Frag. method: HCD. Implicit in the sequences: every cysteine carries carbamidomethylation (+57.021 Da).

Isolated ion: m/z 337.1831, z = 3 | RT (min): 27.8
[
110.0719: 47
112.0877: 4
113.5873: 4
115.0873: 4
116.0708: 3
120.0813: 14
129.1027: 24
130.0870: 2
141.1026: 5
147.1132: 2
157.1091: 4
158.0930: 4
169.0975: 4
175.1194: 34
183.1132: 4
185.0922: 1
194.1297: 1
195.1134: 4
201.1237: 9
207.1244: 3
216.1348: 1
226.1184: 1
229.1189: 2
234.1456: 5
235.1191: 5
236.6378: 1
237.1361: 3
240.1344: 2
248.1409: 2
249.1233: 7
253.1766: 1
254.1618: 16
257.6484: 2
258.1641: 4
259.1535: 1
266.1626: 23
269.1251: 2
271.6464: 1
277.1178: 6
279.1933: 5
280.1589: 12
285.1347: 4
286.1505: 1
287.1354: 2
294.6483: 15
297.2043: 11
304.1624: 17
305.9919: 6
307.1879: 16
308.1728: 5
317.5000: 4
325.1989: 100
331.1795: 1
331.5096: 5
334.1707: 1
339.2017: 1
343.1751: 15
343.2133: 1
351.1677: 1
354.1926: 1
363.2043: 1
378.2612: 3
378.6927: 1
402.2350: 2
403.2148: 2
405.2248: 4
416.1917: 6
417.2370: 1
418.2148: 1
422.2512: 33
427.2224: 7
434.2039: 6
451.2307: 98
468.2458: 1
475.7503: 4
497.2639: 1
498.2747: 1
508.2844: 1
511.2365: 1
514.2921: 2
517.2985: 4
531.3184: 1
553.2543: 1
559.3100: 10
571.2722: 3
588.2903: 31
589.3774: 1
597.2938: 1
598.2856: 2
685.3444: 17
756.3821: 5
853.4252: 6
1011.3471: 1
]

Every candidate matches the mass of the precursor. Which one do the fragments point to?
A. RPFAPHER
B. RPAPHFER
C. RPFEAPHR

B
Number of matched b and y ions: 9 for A, 18 for B and 7 for C.

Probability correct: 99%
Fragment assignments: 110.0719 [imm(H)] | 112.0877 [imm(R-NH3)] | 120.0813 [imm(F)] | 141.1026 [int. PA-CO] | 157.1091 [y1-H2O] | 158.0930 [y1-NH3] | 169.0975 [int. PA] | 175.1194 [y1] | 207.1244 [int. PH-CO] | 226.1184 [y3^2] | 229.1189 [y5^3] | 235.1191 [int. PH] | 237.1361 [b2-NH3] | 249.1233 [int. FE-CO] | 254.1618 [b2] | 271.6464 [b5-NH3^2] | 277.1178 [int. FE] | 280.1589 [b5^2] | 285.1347 [int. HF] | 286.1505 [y2-H2O] | 287.1354 [y2-NH3] | 294.6483 [y4^2] | 297.2043 [a3] | 304.1624 [y2] | 307.1879 [b3-H2O] | 308.1728 [b3-NH3] | 325.1989 [b3] | 331.1795 [p-H2O^3] | 331.5096 [p-NH3^3] | 334.1707 [y5-H2O^2] | 343.1751 [y5^2] | 378.6927 [y6^2] | 405.2248 [b4-NH3] | 418.2148 [b7^2] | 422.2512 [b4] | 427.2224 [y7^2] | 434.2039 [y3-NH3] | 451.2307 [y3] | 531.3184 [a5] | 559.3100 [b5] | 588.2903 [y4] | 685.3444 [y5] | 756.3821 [y6] | 853.4252 [y7]